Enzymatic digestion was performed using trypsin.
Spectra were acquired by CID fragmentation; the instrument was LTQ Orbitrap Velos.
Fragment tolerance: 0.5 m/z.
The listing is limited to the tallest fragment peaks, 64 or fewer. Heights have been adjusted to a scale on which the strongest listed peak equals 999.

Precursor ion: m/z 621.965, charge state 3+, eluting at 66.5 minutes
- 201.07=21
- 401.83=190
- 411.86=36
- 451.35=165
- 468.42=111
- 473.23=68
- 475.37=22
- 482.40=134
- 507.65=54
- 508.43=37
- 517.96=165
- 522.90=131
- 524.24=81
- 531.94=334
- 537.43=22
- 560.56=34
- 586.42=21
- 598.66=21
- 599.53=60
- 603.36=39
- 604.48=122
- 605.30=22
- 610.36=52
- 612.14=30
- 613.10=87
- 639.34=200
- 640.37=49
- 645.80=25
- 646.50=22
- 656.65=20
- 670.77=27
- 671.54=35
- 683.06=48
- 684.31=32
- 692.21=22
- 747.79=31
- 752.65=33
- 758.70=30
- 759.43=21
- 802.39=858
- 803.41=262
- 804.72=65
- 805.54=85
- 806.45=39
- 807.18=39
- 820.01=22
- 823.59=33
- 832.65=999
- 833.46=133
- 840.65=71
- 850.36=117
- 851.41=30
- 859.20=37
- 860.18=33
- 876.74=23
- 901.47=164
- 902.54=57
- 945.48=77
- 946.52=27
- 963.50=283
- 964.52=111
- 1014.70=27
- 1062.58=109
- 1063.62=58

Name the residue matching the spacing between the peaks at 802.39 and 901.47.
The observed gap, 99.08, agrees with the residue mass of valine (V), 99.07.

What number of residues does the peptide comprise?
Length: 15 residues.

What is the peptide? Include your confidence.
SIFDHSYLVYDYVDK
Conf.: very strong

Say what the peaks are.
832.65 (y(13)(2+)) | 802.39 (y(6)) | 531.94 (b(9)(2+)) | 963.50 (b(8)) | 803.41 (y(6) isotope) | 639.34 (y(5)) | 401.83 (y(6)(2+)) | 451.35 (y(7)(2+)) | 901.47 (y(7)) | 482.40 (b(8)(2+)) | 522.90 (b(9)-H2O(2+)) | 604.48 (b(10)-H2O(2+)) | 850.36 (b(7)) | 964.52 (b(8) isotope) | 1062.58 (b(9)) | 613.10 (b(10)(2+)) | 524.24 (y(4)) | 945.48 (b(8)-H2O) | 1063.62 (b(9) isotope) | 902.54 (y(7) isotope) | 640.37 (y(5) isotope) | 851.41 (b(7) isotope) | 946.52 (b(8)-H2O isotope) | 201.07 (b(2))

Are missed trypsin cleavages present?
Count: 0.